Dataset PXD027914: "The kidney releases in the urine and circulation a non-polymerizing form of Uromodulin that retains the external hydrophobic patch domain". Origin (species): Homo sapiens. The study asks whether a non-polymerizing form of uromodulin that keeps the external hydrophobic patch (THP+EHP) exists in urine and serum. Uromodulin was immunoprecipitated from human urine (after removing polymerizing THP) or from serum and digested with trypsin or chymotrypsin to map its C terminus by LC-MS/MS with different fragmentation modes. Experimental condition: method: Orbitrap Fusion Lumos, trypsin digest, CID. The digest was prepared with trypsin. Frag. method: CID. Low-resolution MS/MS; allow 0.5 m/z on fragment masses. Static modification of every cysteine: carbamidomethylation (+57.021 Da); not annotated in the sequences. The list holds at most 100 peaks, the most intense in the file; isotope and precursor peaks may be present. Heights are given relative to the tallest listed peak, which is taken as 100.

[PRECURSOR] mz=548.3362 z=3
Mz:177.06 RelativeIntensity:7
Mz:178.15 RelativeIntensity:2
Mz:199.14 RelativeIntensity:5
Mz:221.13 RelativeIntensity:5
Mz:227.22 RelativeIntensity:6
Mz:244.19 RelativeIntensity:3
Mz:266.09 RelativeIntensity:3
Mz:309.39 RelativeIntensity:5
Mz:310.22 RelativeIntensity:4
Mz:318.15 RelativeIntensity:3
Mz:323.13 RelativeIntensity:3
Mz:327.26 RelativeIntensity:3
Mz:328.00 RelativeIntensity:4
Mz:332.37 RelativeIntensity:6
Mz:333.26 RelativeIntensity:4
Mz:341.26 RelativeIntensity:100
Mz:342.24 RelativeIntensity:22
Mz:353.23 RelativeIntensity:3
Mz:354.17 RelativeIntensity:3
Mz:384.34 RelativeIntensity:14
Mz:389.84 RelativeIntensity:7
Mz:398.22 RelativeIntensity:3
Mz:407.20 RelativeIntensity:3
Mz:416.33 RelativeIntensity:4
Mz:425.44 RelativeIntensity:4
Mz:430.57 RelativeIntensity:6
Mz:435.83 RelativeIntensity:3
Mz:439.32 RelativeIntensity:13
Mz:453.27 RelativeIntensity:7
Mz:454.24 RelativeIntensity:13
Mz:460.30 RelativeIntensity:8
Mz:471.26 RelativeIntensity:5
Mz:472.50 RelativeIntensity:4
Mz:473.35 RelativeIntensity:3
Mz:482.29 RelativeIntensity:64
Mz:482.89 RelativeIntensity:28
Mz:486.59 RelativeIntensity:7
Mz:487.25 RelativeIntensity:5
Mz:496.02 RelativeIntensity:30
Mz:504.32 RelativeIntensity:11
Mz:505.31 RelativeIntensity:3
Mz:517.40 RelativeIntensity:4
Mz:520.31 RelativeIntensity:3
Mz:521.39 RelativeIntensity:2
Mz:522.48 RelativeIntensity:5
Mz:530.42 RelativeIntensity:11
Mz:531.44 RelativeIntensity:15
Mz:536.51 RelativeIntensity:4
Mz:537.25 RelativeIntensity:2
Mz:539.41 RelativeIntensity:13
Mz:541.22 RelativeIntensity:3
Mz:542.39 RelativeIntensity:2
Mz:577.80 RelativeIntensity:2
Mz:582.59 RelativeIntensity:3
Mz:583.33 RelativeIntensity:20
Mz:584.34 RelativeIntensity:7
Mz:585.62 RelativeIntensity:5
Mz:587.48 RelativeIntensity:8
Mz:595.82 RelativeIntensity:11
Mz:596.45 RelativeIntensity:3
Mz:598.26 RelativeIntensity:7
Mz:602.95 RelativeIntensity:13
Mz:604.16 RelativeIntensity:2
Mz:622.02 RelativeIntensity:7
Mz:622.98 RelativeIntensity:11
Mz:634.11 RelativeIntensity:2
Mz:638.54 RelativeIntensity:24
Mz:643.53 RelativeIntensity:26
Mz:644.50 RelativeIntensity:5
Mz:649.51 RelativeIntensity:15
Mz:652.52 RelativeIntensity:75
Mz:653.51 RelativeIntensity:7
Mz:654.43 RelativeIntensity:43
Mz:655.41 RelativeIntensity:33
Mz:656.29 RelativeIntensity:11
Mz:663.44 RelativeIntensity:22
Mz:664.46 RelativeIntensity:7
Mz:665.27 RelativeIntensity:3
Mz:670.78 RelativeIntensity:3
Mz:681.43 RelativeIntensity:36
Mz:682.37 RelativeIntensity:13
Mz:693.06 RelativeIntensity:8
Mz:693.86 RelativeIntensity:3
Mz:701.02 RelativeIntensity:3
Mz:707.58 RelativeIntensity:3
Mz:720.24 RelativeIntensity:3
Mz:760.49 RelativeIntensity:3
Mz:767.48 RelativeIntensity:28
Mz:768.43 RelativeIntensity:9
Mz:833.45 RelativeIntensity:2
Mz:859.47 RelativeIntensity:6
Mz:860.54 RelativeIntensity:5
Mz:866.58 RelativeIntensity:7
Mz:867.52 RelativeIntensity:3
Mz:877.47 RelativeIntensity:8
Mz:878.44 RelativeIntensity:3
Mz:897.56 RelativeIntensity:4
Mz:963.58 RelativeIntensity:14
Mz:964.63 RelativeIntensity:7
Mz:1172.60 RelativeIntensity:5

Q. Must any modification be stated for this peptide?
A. No, there is none to report.

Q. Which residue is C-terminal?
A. Lysine, written K.

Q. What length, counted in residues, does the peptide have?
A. 15 residues long.

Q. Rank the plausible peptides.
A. QKNVPLPVIAELPPK - 0.99

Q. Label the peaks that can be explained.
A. 244.19: y2, 341.26: y3, 353.23: b3-H2O, 354.17: b3-NH3, 384.34: y7^2, 453.27: b4-NH3, 454.24: y4, 482.29: y9^2, 583.33: y5, 584.34: y5 M+1, 595.82: b11^2, 654.43: y6, 663.44: b6-NH3, 664.46: b6-NH3 M+1, 767.48: y7, 768.43: y7 M+1, 866.58: y8, 867.52: y8 M+1, 963.58: y9, 964.63: y9 M+1

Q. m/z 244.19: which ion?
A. Assignment for m/z 244.19: y2, i.e. the last 2 residues (PK), charge 1+.